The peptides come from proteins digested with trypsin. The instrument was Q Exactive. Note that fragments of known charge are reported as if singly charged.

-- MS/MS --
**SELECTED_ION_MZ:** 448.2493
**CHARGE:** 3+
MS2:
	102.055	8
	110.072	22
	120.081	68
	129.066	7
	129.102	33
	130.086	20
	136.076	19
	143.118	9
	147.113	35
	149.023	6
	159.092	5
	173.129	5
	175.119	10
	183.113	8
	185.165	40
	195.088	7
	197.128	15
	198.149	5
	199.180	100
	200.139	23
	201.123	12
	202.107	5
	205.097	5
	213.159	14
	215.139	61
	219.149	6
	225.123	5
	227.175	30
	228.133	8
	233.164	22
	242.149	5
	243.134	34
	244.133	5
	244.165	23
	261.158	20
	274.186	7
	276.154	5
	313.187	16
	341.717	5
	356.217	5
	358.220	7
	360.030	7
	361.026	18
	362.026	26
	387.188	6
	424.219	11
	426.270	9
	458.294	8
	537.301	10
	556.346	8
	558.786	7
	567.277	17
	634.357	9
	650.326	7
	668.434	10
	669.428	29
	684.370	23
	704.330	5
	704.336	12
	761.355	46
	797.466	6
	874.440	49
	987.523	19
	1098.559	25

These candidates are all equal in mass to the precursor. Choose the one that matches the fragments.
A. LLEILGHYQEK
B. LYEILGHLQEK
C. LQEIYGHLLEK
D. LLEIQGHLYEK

A = LLEILGHYQEK.

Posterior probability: 99%
Explained peaks: 102.06 immonium E | 110.07 immonium H | 129.10 y1-H2O | 130.09 y1-NH3 | 136.08 immonium Y | 147.11 y1 | 199.18 a2 | 227.18 b2 | 276.15 y2 | 356.22 b3 | 387.19 y3-NH3 | 558.79 y9(2+) | 567.28 y4 | 704.34 y5 | 761.36 y6 | 874.44 y7 | 987.52 y8 | 1098.56 y9-H2O